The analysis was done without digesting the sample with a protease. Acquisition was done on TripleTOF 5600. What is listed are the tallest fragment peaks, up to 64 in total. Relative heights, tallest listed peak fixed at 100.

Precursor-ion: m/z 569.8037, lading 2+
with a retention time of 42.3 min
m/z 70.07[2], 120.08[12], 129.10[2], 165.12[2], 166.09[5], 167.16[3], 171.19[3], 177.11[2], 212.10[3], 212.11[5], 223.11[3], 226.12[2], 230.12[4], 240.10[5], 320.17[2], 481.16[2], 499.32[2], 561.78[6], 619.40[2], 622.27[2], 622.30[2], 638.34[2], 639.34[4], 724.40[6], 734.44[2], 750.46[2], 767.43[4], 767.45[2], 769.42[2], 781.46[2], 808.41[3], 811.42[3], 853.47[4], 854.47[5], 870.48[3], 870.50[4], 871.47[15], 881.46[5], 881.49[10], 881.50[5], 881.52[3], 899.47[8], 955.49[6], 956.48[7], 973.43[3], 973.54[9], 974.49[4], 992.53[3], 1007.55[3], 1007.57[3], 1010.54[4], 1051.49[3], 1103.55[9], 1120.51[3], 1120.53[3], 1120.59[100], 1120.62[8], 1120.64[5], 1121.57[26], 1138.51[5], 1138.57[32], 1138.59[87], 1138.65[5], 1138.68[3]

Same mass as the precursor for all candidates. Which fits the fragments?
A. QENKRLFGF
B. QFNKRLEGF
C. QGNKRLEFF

A - QENKRLFGF. The b and y ion matches total 7 for A, 4 for B and 3 for C.

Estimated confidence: 0.99
Assignments: y1 166.09; y2 223.11; y6 767.45; y7 881.50; y8 1010.54; b6 769.42; b8 973.54; y8-H2O 992.53; b2-H2O 240.10; b5-H2O 638.34; b5-NH3 2+ 320.17; b7-NH3 899.47; b8-H2O 955.49; b8-NH3 956.48; a2 230.12; parent 1138.59; F immonium 120.08